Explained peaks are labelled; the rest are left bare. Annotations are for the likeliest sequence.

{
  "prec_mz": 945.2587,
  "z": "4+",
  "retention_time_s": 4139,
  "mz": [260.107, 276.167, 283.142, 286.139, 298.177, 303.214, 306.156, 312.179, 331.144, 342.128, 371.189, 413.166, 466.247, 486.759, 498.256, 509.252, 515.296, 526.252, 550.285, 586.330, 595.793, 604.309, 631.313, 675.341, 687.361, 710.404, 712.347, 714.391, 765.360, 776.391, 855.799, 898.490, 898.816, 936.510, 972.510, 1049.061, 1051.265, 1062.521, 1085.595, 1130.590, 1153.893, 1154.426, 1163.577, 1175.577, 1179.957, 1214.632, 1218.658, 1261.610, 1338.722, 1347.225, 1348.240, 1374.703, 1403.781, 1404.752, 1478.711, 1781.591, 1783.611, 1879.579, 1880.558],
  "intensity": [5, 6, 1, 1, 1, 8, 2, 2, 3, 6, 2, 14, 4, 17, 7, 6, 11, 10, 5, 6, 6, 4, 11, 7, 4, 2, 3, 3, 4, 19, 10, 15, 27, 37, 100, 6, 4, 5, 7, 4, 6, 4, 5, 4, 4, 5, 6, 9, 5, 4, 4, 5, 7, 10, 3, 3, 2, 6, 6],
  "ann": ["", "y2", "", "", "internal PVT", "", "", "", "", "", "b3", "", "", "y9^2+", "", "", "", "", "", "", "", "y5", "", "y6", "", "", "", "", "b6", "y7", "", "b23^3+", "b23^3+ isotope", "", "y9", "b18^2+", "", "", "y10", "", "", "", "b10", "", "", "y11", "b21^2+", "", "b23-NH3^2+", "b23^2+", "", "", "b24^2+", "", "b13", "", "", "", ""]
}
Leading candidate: LQEQEHAVLDSVELHLRVPLEKEIPVTAAQETR
P(correct): 0.90
Other candidates: -
Formula: C165H273N47O54
Monoisotopic mass: 3777.0061 Da
Matched intensity: 50%
Backbone bonds with an ion: 13 of 32
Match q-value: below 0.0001
Protein: Sentrin-specific protease 1 (Senp1, P59110)
Position in protein: 371-403
Species: Mus musculus
Observed mass: 3777.006 Da
Order taken from the database: L1-E3, Q4-H6, A7-D10, S11-E13, L14-V18, P19-E21, P25-V26, A29-E31, T32-R33

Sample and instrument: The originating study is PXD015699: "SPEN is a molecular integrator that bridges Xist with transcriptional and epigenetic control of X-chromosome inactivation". Species of origin: Mus musculus. Recorded for this sample: material: nuclear extract; extract: GFP-trap immunoprecipitate. Proteins were cut into peptides with trypsin. Mass spectrometer: Q Exactive HF-X. Fragmentation method: HCD.